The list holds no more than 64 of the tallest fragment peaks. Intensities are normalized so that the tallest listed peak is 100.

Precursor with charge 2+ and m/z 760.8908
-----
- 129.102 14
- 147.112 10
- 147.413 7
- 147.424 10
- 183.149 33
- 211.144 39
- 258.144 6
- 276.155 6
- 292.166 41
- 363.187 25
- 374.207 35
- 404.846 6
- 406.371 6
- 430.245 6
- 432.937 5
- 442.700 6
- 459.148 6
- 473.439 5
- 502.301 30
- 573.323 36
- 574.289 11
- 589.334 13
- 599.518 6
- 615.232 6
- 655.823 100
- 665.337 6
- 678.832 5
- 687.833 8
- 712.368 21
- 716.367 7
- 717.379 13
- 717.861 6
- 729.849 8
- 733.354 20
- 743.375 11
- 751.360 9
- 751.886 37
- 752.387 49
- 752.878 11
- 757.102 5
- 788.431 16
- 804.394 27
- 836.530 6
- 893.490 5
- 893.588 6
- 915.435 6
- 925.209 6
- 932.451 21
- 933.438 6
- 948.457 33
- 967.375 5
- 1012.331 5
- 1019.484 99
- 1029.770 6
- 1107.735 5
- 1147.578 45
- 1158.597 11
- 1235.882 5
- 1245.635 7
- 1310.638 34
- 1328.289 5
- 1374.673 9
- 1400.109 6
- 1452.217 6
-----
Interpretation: PIYKSQAC[Carbamidomethyl]PLSEK
Reliability: 0.99
Mods: carbamidomethylation on C8
Formula: C67H109N17O21S
Calculated monoisotopic mass: 1519.7705 Da
Precursor error: -2.2 ppm
Intensity explained: 79%
Observed mass: 1519.767 Da
Order taken from the database: P9-L10
Peaks accounted for: 129.102 is y1-H2O+; 147.112 is y1+; 183.149 is a2+; 211.144 is b2+; 258.144 is y2-H2O+; 276.155 is y2+; 292.166 is internal YK; 363.187 is y3+; 374.207 is b3+; 502.301 is b4+; 573.323 is y5+; 574.289 is y10++; 589.334 is b5+; 655.823 is y11++; 678.832 is b12-H2O++; 687.833 is b12++; 712.368 is y12++; 733.354 is y6+; 751.886 is parent-H2O++; 752.387 is parent-H2O++ M+1; 788.431 is b7+; 804.394 is y7+; 932.451 is y8+; 948.457 is b8+; 1019.484 is y9+; 1147.578 is y10+; 1158.597 is b10+; 1245.635 is b11+; 1310.638 is y11+; 1374.673 is b12+

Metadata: Recorded for this sample: run type: standard. Ion dissociation was performed by HCD. No biological sample was used; the peptides were synthesised.